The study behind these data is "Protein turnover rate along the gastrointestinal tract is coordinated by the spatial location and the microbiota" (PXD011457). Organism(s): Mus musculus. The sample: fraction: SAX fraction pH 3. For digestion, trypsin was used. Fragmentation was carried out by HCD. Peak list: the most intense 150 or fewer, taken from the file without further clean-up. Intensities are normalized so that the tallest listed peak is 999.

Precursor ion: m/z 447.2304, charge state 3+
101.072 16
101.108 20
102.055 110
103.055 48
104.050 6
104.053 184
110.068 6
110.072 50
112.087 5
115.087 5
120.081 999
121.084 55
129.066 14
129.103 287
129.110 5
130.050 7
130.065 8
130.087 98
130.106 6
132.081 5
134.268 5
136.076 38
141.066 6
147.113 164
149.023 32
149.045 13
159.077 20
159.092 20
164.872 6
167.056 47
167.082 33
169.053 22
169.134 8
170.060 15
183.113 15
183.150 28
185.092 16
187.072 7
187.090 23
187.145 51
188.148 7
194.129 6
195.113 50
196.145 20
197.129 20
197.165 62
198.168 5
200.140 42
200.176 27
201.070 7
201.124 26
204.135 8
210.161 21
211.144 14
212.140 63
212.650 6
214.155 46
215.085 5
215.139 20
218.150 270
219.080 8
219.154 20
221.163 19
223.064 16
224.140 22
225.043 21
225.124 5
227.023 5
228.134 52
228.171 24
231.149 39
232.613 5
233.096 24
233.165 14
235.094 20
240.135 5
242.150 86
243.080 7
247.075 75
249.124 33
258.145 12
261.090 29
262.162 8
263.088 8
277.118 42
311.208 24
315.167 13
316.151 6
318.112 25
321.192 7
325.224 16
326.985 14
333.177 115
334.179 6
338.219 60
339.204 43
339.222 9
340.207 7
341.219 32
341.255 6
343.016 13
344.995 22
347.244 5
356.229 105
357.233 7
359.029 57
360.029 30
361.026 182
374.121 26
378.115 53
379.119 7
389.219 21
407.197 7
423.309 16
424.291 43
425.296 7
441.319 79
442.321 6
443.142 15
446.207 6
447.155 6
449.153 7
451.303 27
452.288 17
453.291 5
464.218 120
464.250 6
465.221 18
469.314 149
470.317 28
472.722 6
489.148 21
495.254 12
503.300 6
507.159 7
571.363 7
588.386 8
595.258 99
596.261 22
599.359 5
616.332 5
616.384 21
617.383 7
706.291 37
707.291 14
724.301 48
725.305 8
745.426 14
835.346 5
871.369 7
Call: KVQIFEMMDAK 0.99
Modifications: none; Elemental formula: C59H98N14O17S2; Theoretical neutral mass: 1338.6676 Da; Error: +1.3 ppm; Share of listed intensity explained: 73%; Backbone bonds with an ion: 9 of 10; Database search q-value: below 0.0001; Source protein: Serine/threonine-protein kinase Nek6 (Nek6, Q9ES70); Location: 75-85; Taxon: Mus musculus; Observed mass: 1338.669 Da
What each peak is:
immonium Q: 101.07
a1: 101.11
immonium E: 102.06
immonium M: 104.05
immonium F: 120.08
immonium F 13C: 121.08
y1-H2O: 129.10
y1-NH3: 130.09
y1: 147.11
int DA-CO: 159.08
int DA: 187.07
y2-H2O: 200.14
a2: 200.18
y2-NH3: 201.12
b2-H2O: 210.16
b2-NH3: 211.14
int QI-CO: 214.16
y2: 218.15
int MD-CO: 219.08
y2 13C: 219.15
int VQ: 228.13
b2: 228.17
y4 2+: 232.61
int EM-CO: 233.10
int MM-CO: 235.09
int QI: 242.15
int EM-H2O: 243.08
int MD: 247.08
int FE-CO: 249.12
int EM: 261.09
int MM: 263.09
int FE: 277.12
y3-H2O: 315.17
y3-NH3: 316.15
int MDA: 318.11
y3: 333.18
y3 13C: 334.18
b3-H2O: 338.22
b3-NH3: 339.20
b3-H2O 13C: 339.22
b3-NH3 13C: 340.21
int VQI: 341.22
b3: 356.23
b3 13C: 357.23
int MMD: 378.12
int MMD 13C: 379.12
int QIF: 389.22
a4: 441.32
a4 13C: 442.32
y4-H2O: 446.21
int MMDA: 449.15
b4-H2O: 451.30
b4-NH3: 452.29
b4-NH3 13C: 453.29
y4: 464.22
y4 13C: 465.22
b4: 469.31
b4 13C: 470.32
b8-H2O 2+: 495.25
int EMMD: 507.16
a5: 588.39
y5: 595.26
y5 13C: 596.26
b5-NH3: 599.36
b5: 616.38
b5 13C: 617.38
y6-H2O: 706.29
y6-H2O 13C: 707.29
y6: 724.30
y6 13C: 725.31
b6: 745.43
y7: 871.37